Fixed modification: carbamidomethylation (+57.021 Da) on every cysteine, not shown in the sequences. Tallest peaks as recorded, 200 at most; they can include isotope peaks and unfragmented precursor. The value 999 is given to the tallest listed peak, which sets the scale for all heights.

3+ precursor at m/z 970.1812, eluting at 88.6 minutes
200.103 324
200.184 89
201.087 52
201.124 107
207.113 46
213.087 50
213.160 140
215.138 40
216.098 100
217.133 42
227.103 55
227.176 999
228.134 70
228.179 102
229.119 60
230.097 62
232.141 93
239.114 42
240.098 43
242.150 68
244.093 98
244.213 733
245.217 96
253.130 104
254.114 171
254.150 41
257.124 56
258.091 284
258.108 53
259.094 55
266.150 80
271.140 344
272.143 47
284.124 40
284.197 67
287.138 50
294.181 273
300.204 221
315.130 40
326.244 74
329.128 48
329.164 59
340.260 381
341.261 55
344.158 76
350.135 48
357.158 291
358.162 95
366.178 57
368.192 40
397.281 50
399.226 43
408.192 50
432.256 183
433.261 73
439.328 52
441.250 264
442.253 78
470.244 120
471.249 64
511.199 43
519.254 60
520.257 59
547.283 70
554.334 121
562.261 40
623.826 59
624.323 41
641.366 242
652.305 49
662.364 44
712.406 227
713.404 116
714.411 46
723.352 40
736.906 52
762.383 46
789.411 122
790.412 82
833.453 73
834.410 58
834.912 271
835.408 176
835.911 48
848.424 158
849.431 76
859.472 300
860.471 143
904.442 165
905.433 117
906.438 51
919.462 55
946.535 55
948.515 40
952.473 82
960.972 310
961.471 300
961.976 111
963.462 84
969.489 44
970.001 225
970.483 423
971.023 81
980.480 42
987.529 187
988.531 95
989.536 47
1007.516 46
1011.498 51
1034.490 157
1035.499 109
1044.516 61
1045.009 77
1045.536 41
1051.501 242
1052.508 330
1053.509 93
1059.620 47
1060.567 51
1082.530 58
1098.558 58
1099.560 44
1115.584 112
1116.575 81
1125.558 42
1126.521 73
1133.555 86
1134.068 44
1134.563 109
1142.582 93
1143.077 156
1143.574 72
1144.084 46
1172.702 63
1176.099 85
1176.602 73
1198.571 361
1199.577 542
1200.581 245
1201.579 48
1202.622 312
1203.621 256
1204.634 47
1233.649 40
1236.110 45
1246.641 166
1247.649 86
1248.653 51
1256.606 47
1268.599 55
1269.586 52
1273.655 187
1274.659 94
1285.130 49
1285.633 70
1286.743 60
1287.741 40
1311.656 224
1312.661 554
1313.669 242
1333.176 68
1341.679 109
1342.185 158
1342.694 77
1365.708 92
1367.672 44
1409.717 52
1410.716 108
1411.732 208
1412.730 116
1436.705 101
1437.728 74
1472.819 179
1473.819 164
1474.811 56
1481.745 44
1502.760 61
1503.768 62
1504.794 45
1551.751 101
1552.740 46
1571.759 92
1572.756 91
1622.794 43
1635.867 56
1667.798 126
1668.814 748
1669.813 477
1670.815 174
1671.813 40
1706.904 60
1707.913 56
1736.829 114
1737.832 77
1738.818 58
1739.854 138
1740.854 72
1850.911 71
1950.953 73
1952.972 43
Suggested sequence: IILVADPVHTINADYASQQFASLFFK
P(correct): 99%
Precursor mass error: +1.6 ppm
Bond coverage: 21 of 25
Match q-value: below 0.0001
Protein match: Uncharacterized protein (EHI_194490, C4LZW1)
Precursor neutral mass: 2907.522 Da
Peak labels:
b2	227.176
b2 isotope	228.179
int. ADP	284.124
int. LVA	284.197
y2	294.181
int. ILV	326.244
b3	340.260
b3 isotope	341.261
int. SQQ	344.158
int. ADY	350.135
int. ILVA	397.281
int. LVAD	399.226
b4	439.328
y3	441.250
y3 isotope	442.253
y4	554.334
y5	641.366
int. PVHTIN	662.364
y6	712.406
y6 isotope	713.404
y6 2nd isotope	714.411
b14^2+	736.906
y7	859.472
y7 isotope	860.471
y8	987.529
y8 isotope	988.531
y8 2nd isotope	989.536
y18^2+	1044.516
y18^2+ isotope	1045.009
b10	1059.620
y9-17	1098.558
y9-17 isotope	1099.560
y9	1115.584
y20-18^2+	1133.555
y20^2+	1142.582
y20^2+ isotope	1143.077
y20^2+ 2nd isotope	1143.574
y20^2+ 3rd isotope	1144.084
b11	1172.702
y10	1202.622
y10 isotope	1203.621
y10 2nd isotope	1204.634
y11	1273.655
y11 isotope	1274.659
y23^2+	1285.130
y23^2+ isotope	1285.633
b12	1286.743
b12 isotope	1287.741
y24-17^2+	1333.176
y24^2+	1341.679
y24^2+ isotope	1342.185
y24^2+ 2nd isotope	1342.694
y12	1436.705
b14	1472.819
b14 isotope	1473.819
b14 2nd isotope	1474.811
y13	1551.751
y14	1622.794
b15	1635.867
b16	1706.904
b16 isotope	1707.913
y15	1736.829
y15 isotope	1737.832
y17	1950.953
Looks chimeric with: QAAPCVLFFDELDSIGR [z=2] - b2 200.103, y2 232.141, b3 271.140, b4 368.192, y4 432.256, y5 547.283, y7 789.411, y8 904.442, y9 1051.501, y10 1198.571, y11 1311.656

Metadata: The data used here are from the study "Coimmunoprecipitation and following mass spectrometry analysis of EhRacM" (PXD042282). Sample organism: Entamoeba histolytica HM-1:IMSS. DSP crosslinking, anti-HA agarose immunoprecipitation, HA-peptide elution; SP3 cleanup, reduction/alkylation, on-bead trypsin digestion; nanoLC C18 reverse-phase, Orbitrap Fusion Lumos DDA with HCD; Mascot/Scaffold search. Sample details: strain: HM-1:IMSS; material: trophozoites; genotype: empty vector (pEhEx-HA mock); treatment: DSP crosslinking; medium: BIS medium; extract: anti-HA co-immunoprecipitation eluate. The protease used was trypsin. Spectra from Orbitrap Fusion Lumos.